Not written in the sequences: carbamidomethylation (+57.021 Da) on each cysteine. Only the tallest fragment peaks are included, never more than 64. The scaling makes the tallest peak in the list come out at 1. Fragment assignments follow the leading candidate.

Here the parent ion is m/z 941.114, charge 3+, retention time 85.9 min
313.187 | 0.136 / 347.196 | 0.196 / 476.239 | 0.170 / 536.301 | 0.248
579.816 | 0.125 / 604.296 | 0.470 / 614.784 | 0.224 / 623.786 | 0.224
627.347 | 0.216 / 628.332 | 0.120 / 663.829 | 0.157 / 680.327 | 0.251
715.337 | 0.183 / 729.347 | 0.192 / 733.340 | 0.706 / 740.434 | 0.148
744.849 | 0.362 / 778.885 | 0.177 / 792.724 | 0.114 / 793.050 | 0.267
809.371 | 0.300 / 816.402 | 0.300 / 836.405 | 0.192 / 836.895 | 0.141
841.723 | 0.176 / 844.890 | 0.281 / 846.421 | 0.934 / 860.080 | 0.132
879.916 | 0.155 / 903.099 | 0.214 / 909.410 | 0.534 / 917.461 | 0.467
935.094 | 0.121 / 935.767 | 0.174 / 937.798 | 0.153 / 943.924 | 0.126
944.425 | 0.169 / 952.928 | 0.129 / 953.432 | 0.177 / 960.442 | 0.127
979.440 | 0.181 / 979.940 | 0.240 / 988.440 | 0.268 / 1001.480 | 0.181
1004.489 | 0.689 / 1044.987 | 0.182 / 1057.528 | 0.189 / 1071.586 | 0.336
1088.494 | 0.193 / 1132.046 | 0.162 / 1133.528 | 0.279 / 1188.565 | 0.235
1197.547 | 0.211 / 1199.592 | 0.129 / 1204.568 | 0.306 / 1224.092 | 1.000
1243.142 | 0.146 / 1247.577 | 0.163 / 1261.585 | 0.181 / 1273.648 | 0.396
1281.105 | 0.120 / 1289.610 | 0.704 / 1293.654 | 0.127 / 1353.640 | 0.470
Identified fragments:
  347.196 y3+ +EAK
  476.239 y4+ +E
  604.296 y5+ +Q
  733.340 y6+ +E
  846.421 y7+ +L
  917.461 y8+ +A
  1004.489 y9+ +S
  1133.528 y10+ +E
  1204.568 y11+ +A
  960.442 b8+
  1088.494 b9+ +Q
  623.786 b11++ +SA
  680.327 b12++ +L
  744.849 b13++ +E
  809.371 b14++ +E
  844.890 b15++ +A
  909.410 b16++ +E
  952.928 b17++ +S
  988.440 b18++ +A
  1044.987 b19++ +L
  614.784 b11-H2O++
  943.924 b17-H2O++
  979.440 b18-H2O++
  979.940 b18-NH3++
  935.094 precursor-H2O+++
  944.425 b17-H2O++ 13C
  953.432 b17++ 13C
Best match: AEMEKEELQSALEEAESALEQEEAK
P(correct): 0.90
Mods: none | Chemical formula: C116H189N29O50S | Matched intensity: 49% | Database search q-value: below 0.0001 | Neutral mass: 2820.320 Da | Residues the ladder does not order: A1-L8, S10-A11, E23-K25

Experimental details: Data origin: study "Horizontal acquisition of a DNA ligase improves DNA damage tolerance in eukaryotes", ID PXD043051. Sample organism: Adineta vaga. Sample conditions: material: whole animal soluble protein extract. Digestion: trypsin. Instrument used: timsTOF Pro.